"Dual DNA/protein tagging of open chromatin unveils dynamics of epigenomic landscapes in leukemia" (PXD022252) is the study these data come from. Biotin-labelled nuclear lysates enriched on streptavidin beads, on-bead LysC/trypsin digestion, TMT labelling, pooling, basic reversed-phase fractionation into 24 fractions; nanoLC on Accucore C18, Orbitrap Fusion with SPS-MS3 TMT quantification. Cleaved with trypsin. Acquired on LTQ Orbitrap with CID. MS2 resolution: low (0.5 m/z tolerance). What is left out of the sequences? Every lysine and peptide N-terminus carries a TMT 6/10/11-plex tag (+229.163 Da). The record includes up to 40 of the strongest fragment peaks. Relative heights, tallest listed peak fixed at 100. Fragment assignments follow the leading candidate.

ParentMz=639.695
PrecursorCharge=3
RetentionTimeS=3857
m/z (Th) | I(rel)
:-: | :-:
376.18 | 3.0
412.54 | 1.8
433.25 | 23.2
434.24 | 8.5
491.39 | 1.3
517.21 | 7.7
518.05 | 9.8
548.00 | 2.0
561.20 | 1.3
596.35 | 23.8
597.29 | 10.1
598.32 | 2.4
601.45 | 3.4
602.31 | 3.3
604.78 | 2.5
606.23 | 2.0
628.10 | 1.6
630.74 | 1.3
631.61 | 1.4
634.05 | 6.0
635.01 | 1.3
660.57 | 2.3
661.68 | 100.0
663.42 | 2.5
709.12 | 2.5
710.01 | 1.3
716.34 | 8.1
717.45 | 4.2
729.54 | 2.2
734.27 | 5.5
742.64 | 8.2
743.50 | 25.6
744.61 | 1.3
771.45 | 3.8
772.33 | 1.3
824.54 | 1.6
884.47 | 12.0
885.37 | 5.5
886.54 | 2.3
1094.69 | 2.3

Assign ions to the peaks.
376.18 = y1 +K, 433.25 = y2 +G, 596.35 = y3 +Y, 517.21 = y7++, 601.45 = y9++ +PA, 716.34 = b4, 884.47 = b6 +PA, 1094.69 = b8 +PL, 548.00 = b8++, 604.78 = b9++ +N, 661.68 = b10++ +L, 742.64 = b11++ +Y, 434.24 = y2 iso1, 597.29 = y3 iso1, 717.45 = b4 iso1, 885.37 = b6 iso1

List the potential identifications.
1. EEDIPAPLNLYGK, secure

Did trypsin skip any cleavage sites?
None.

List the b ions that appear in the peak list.
b4, b6, b8, b9, b10 and b11.